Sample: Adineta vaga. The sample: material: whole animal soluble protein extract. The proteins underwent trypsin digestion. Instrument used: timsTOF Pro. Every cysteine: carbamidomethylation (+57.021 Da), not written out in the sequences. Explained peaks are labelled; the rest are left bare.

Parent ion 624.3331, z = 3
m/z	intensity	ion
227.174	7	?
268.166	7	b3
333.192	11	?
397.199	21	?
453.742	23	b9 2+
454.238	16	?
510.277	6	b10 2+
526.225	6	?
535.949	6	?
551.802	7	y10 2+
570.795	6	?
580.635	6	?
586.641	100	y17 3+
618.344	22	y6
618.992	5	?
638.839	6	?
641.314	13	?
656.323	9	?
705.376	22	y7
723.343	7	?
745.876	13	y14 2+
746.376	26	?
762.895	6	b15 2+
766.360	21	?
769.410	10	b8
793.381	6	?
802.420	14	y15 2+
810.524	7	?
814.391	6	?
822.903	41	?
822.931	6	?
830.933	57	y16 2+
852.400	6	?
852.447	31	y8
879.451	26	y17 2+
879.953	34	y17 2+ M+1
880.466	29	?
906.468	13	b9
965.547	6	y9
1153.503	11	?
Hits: {"LPGISETAHIFSGVDVTK": "99%"}
Modified residues: none | Elemental formula: C84H135N21O27 | Bonds covered: 10 of 17 | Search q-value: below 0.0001